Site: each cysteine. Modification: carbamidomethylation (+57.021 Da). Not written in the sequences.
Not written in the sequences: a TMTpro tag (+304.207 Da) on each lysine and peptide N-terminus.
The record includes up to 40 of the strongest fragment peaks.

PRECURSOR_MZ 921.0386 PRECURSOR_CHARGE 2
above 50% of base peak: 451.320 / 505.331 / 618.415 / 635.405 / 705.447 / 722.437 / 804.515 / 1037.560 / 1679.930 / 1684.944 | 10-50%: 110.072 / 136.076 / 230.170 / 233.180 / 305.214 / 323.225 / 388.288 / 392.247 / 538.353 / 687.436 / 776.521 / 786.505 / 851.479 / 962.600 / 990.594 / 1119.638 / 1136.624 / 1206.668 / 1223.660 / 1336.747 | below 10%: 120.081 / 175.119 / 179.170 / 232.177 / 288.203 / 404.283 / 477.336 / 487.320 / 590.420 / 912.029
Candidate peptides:
#1 SLLSVWESPSK (99%)
Mods: only the fixed ones
Chemical formula: C72[13C]14H139N15[15N]4O24
Calculated monoisotopic mass: 1840.0591 Da
Cleavages seen: 10 of 10
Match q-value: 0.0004
Residues whose order the peaks leave open: none
Peak identities:
| m/z | ion |
|---|---|
| 305.21 | whole tag |
| 392.25 | b(1) |
| 451.32 | y(1) |
| 477.34 | a(2) |
| 487.32 | b(2)-H2O |
| 505.33 | b(2) |
| 538.35 | y(2) |
| 590.42 | a(3) |
| 618.42 | b(3) |
| 635.41 | y(3) |
| 687.44 | b(4)-H2O |
| 705.45 | b(4) |
| 722.44 | y(4) |
| 776.52 | a(5) |
| 786.51 | b(5)-H2O |
| 804.52 | b(5) |
| 851.48 | y(5) |
| 912.03 | p-H2O^2+ |
| 962.60 | a(6) |
| 990.59 | b(6) |
| 1037.56 | y(6) |
| 1119.64 | b(7) |
| 1136.62 | y(7) |
| 1206.67 | b(8) |
| 1223.66 | y(8) |
| 1336.75 | y(9) |

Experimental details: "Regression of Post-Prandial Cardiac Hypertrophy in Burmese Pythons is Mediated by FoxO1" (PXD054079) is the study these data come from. Species of origin: Python bivittatus. The sample: material: heart ventricle tissue; mixed: pooled feeding timepoints (TMT multiplex). Proteins were digested with trypsin. Analysis was carried out on Q Exactive HF-X. Multiply charged fragments may be listed at their singly charged m/z, since the data were charge-deconvoluted.